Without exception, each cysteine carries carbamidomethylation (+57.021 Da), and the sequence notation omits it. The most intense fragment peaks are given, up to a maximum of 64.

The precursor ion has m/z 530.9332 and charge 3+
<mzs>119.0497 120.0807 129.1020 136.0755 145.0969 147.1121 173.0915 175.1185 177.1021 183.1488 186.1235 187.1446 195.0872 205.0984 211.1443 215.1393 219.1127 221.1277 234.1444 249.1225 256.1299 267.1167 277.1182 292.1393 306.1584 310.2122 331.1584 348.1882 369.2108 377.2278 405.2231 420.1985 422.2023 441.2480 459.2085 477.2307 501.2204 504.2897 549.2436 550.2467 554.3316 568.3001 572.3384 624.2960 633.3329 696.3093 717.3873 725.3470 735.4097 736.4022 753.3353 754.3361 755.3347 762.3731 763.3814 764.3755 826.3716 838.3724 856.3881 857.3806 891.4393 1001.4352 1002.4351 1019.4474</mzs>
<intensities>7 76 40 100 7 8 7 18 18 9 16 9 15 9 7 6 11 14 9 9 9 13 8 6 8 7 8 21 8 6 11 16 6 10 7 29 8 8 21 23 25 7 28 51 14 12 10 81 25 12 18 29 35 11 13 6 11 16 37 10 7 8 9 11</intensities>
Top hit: GKTATIYMTFENSK - near certain
Mods: none
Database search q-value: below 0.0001
Protein match: Spore coat protein GerQ (BATR1942_16855, A0ABM5M289)
Taxon: Bacillus atrophaeus
Observed mass: 1589.778 Da
Order taken from the database: G1-K2, T3-I6
Marked peaks: immonium F 120.0807, y(1)-H2O 129.1020, immonium Y 136.0755, int(TA-CO) 145.0969, y(1) 147.1121, int(TA) 173.0915, b(2) 186.1235, int(TI-CO) 187.1446, int(TI) 215.1393, b(5)-H2O++ 221.1277, y(2) 234.1444, int(TF) 249.1225, int(FE) 277.1182, y(3)-NH3 331.1584, y(3) 348.1882, b(5)-H2O 441.2480, y(4) 477.2307, y(8)-H2O++ 501.2204, b(6)-H2O 554.3316, b(6) 572.3384, y(5) 624.2960, b(7)-H2O 717.3873, y(6) 725.3470, b(7) 735.4097, y(7)-H2O 838.3724, y(7) 856.3881, y(8)-H2O 1001.4352, y(8)-NH3 1002.4351, y(8) 1019.4474

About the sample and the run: Organism(s): Bacillus atrophaeus ATCC 9372. enzyme=trypsin. Acquired on Q Exactive HF.